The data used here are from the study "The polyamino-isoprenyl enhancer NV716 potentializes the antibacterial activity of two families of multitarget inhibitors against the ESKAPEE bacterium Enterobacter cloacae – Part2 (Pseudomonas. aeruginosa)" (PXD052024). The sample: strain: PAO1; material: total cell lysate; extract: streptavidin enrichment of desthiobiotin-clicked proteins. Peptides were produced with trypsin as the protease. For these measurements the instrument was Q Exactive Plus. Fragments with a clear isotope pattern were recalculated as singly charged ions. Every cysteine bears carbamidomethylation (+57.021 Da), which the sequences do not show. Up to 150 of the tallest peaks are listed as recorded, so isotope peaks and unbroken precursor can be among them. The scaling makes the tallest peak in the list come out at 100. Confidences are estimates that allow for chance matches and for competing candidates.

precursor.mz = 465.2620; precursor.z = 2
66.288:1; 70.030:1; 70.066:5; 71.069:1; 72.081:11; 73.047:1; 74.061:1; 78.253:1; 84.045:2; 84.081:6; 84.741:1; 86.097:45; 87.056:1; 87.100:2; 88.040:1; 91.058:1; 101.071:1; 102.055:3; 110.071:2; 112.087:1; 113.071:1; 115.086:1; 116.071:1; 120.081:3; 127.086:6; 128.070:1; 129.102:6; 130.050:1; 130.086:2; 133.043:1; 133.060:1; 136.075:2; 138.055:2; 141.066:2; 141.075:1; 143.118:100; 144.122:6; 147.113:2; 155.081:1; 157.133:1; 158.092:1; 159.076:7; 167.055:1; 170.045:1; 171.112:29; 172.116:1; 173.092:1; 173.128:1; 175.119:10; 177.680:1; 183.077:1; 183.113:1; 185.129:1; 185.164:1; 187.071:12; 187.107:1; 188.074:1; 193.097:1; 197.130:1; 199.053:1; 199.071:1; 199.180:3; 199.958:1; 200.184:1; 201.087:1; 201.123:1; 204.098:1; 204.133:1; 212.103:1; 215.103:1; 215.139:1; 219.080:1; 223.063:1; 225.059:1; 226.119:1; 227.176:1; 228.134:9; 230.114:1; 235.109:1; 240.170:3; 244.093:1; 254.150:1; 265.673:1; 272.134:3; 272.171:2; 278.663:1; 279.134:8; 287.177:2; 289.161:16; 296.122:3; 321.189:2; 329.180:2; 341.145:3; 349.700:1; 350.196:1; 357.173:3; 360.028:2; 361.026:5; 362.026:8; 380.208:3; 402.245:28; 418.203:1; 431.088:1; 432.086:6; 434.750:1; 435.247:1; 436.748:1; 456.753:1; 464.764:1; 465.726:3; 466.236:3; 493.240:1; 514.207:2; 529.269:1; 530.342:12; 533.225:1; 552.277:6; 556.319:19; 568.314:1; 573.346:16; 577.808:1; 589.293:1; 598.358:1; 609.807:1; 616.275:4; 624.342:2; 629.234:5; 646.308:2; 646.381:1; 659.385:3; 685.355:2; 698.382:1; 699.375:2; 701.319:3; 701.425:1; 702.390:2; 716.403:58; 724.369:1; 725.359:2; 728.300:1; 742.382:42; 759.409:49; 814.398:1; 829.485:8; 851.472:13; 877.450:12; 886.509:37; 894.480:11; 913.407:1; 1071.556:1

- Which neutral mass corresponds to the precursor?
  Using (m/z − 1.00728) × 2, the mass is 928.509 Da.

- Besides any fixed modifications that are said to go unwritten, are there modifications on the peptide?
  Modified: yes (carbamylation on K5).

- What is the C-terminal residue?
  Arginine, written R.

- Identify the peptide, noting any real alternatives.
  {"GLGEK(+43.01)INR": "90%"}

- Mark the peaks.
  84.045 [imm E-H2O]; 86.097 [imm L/I]; 87.056 [imm N]; 87.100 [imm L/I iso1]; 102.055 [imm E]; 112.087 [imm R-NH3]; 143.118 [a2]; 144.122 [a2 iso1]; 158.092 [y1-NH3]; 159.076 [int(GE-CO)]; 171.112 [b2]; 172.116 [b2 iso1]; 175.119 [y1]; 187.071 [int(GE)]; 188.074 [int(GE) iso1]; 228.134 [b3]; 272.134 [y2-NH3]; 278.663 [y4-NH3++]; 287.177 [y4++]; 289.161 [y2]; 329.180 [a4]; 357.173 [b4]; 380.208 [y6++]; 402.245 [y3]; 436.748 [y7++]; 556.319 [y4-NH3]; 573.346 [y4]; 685.355 [y5-NH3]; 702.390 [y5]; 742.382 [y6-NH3]; 759.409 [y6]

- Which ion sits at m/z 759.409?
  That peak, m/z 759.409, is y6: the last 6 residues (GEKINR), charge 1+.

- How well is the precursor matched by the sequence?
  We calculate m/z 465.2618, so the error is +0.4 ppm.